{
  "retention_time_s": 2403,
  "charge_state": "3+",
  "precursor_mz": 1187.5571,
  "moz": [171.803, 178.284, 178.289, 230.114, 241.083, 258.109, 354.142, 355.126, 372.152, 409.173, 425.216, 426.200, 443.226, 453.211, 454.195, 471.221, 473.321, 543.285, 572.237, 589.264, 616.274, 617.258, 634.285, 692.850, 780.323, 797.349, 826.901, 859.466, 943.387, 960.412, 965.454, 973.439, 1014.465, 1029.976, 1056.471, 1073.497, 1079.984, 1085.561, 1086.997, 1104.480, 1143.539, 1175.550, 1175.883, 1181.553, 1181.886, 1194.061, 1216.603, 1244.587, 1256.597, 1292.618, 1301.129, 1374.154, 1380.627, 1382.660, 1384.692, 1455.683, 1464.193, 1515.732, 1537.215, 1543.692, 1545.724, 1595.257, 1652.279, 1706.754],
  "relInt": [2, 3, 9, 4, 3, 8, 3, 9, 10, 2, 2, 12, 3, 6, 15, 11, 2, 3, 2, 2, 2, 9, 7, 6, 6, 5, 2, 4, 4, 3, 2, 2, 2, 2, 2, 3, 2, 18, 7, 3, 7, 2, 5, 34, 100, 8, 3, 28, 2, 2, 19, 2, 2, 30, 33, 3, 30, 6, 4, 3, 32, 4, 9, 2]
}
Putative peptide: QENVYYYITTLNENYHMPAMPEGAEEGIRK, 0.99
Modified residues: none | Intensity explained: 91% | Bonds covered: 19 of 29 | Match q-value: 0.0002 | Protein match: Pyruvate dehydrogenase E1 component (aceE, P0AFG9) | Location: 683-712 | Species: Escherichia coli | Measured neutral mass: 3559.649 Da | Order not shown by the fragments: Q1-E2, N14-Y15, P18-A19, P21-E22, G23-E26, G27-K30
Peaks accounted for:
1181.886 prec-NH3³⁺
1181.553 prec-H2O³⁺
1384.692 y13
1545.724 y26²⁺
1464.193 y25²⁺
1382.660 y24²⁺
1244.587 y22²⁺
1301.129 y23²⁺
1085.561 y10
454.195 b4-NH3
471.221 b4
372.152 b3
355.126 b3-NH3
617.258 b5-NH3
1652.279 y28²⁺
1194.061 y21²⁺
258.109 b2
1086.997 y19²⁺
1143.539 y20²⁺
634.285 b5
1515.732 y14
692.850 y13²⁺
780.323 b6-NH3
453.211 b4-H2O
797.349 b6
859.466 y8
1595.257 y27²⁺
943.387 b7-NH3
230.114 a2
1537.215 y26-NH3²⁺
443.226 a4
960.412 b7
1216.603 y11
1455.683 y25-NH3²⁺
1073.497 b8
354.142 b3-H2O
241.083 b2-NH3
543.285 y10²⁺
473.321 y4
965.454 y17²⁺
1079.984 b17-H2O²⁺
589.264 internal VYYY
1029.976 y18²⁺
616.274 b5-H2O
1292.618 y23-NH3²⁺
1056.471 b8-NH3
826.901 y15²⁺
1374.154 y24-NH3²⁺
1014.465 b16-H2O²⁺

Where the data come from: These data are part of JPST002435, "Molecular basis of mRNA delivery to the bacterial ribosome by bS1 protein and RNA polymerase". Source organism: Escherichia coli. The sample: fraction: peptide SEC fraction 6. Proteolysis was carried out with trypsin. The instrument was Orbitrap Fusion Lumos, and the fragmentation method was HCD.